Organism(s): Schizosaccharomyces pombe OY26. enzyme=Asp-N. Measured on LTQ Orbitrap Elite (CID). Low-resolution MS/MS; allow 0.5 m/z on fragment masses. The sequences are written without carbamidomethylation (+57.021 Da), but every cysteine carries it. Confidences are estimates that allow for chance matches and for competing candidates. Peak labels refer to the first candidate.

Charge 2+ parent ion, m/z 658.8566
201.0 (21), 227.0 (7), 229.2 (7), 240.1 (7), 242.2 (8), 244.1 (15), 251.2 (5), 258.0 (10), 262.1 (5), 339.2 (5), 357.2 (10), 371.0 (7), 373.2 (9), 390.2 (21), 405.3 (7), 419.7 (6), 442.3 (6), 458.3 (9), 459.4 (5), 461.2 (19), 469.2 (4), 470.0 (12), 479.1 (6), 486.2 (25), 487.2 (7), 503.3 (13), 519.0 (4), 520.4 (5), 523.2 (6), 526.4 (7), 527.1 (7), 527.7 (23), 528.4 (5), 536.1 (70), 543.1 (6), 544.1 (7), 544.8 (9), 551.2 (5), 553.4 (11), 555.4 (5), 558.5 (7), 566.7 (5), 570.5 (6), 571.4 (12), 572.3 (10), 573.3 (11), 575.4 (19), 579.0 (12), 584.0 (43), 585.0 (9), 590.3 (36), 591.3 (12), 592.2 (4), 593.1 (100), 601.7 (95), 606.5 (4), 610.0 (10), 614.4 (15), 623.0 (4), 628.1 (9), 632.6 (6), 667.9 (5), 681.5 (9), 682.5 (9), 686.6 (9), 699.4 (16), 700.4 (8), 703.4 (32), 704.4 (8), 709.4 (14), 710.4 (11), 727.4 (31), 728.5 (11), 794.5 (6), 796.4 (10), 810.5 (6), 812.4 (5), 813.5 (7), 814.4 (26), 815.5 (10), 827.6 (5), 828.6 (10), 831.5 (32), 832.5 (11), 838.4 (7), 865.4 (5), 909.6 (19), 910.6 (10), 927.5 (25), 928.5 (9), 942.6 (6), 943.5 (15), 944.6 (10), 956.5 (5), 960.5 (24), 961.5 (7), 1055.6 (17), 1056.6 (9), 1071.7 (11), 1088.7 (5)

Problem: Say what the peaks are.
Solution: 262.1 y2 +EN, 390.2 y3 +K, 503.3 y4 +L, 590.3 y5 +S, 703.4 y6 +L, 831.5 y7 +K, 960.5 y8 +E, 1088.7 y9 +Q, 544.8 y9^2+, 601.7 y10^2+ +L, 229.2 b2 +DL, 357.2 b3 +Q, 486.2 b4 +E, 614.4 b5 +K, 727.4 b6 +L, 814.4 b7 +S, 927.5 b8 +L, 1055.6 b9 +K, 593.1 b10^2+ +E, 244.1 y2-H2O, 373.2 y3-NH3, 573.3 y5-NH3, 813.5 y7-H2O, 942.6 y8-H2O, 943.5 y8-NH3, 339.2 b3-H2O, 469.2 b4-NH3, 709.4 b6-H2O, 796.4 b7-H2O, 909.6 b8-H2O, 201.0 a2, 458.3 a4, 699.4 a6, 487.2 b4 13C, 591.3 y5 13C, 704.4 y6 13C, 728.5 b6 13C, 815.5 b7 13C, 832.5 y7 13C, 910.6 b8-H2O 13C, 928.5 b8 13C, 944.6 y8-NH3 13C, 961.5 y8 13C, 1056.6 b9 13C

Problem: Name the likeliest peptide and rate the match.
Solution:
  DLQEKLSLKEN: 99%